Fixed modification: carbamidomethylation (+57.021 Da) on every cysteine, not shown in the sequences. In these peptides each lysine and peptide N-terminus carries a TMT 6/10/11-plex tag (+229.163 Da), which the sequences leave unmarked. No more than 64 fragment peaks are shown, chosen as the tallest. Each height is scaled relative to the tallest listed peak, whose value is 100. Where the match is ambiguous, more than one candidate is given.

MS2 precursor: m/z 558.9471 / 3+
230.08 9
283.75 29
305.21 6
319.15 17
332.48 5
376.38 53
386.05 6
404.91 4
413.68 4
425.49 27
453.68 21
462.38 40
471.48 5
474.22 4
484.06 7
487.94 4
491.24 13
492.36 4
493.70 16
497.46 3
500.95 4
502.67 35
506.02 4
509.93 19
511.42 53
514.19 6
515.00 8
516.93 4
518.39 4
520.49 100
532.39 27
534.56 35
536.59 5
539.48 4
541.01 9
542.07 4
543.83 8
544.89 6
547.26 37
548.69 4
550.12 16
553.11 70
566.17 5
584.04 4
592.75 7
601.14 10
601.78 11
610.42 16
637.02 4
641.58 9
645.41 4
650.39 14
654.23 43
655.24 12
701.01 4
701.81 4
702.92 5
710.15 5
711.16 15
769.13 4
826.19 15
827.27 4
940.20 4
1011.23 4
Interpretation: RPT(+79.97)ANGDYDK
Confidence in the match: 99%
Lower-ranked matches: n/a
Molecular formula: C63[13C]8H114N17[15N]2O25P
Theoretical neutral mass: 1673.8180 Da
Backbone bonds with an ion: 6 of 9
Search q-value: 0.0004
Source protein: Claudin-5 (Cldn5, O54942)
Protein positions: 205-214
Residues the ladder does not order: P2-N5
What each peak is:
- y2 +DK, 491.24
- y3 +Y, 654.23
- y5 +GD, 826.19
- y5^2, 413.68
- y9^2, 645.41
- b1 +R, 386.05
- b5^2, 425.49
- b6^2 +G, 453.68
- b7^2 +D, 511.42
- b8^2 +Y, 592.75
- b9^2 +D, 650.39
- y2-NH3, 474.22
- b3-H3PO4, 566.17
- b3-H3PO4^2, 283.75
- b4-H3PO4^2, 319.15
- b7-H3PO4^2, 462.38
- b8-H3PO4^2, 543.83
- b9-H3PO4^2, 601.78
- y1 or b5-H3PO4^2, 376.38
- p-H2O^3, 553.11
- y2 M+1, 492.36
- y3 M+1, 655.24
- y5 M+1, 827.27

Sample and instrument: The sample was sourced from Mus musculus. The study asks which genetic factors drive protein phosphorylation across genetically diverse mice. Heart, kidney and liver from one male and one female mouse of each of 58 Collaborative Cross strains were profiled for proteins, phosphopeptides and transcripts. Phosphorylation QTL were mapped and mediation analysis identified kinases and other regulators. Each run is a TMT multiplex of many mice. Cleaved with trypsin. Peptides were fragmented with CID. The fragment scans are low resolution (about ±0.5 m/z).